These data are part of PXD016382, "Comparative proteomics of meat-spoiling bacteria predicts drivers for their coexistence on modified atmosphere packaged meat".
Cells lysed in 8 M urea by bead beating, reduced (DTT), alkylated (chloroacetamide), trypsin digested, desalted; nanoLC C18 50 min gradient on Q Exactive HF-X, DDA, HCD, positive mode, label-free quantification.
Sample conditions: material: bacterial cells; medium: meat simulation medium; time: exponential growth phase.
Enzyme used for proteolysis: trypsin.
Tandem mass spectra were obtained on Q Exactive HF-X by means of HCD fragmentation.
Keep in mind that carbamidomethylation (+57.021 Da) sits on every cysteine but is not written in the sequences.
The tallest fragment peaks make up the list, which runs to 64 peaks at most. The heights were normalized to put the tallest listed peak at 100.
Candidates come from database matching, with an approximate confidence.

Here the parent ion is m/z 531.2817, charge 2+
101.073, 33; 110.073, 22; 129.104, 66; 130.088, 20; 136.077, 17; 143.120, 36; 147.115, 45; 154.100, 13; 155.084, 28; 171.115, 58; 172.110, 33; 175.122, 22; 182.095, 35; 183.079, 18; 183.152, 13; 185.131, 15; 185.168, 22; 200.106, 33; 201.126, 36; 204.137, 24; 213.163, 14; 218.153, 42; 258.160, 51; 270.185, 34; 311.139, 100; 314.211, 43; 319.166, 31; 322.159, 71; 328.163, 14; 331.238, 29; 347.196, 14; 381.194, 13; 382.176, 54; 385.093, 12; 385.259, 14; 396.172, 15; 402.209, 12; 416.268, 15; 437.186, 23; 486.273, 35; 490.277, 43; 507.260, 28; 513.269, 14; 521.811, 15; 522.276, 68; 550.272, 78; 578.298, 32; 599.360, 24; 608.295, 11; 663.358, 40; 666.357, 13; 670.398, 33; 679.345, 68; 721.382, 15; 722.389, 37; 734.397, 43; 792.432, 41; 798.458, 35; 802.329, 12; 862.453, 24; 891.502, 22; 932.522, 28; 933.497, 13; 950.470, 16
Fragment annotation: y1+ at 175.122, y2+ at 322.159, y3+ at 437.186, y4+ at 550.272, y5+ at 663.358, y6+ at 734.397, y7+ at 862.453, y8+ at 933.497, b2+ at 200.106, b3+ at 328.163, y2-CH4SO+ at 258.160, y4-CH4SO+ at 486.273, y5-CH4SO+ at 599.360, y6-CH4SO+ at 670.398, y7-CH4SO+ at 798.458, b2-H2O+ at 182.095, b2-NH3+ at 183.079, b3-NH3+ at 311.139, b4-H2O+ at 381.194, b4-NH3+ at 382.176, b7-H2O+ at 722.389, a1+ at 101.073, a2+ at 172.110, p-H2O++ at 522.276
Top candidate: QAQAILDM[Oxidation]R
Est. probability: 0.99
Next best: nothing close
Mods: oxidation on M8
Formula: C43H76N14O15S
Cleavages seen: 8 of 8
Measured neutral mass: 1060.549 Da
Probably mixed in: AVVLTAGTSSR (2+), giving b2+ at 171.115, b3+ at 270.185, y5+ at 507.260, y6+ at 578.298, y7+ at 679.345, y8+ at 792.432, y9+ at 891.502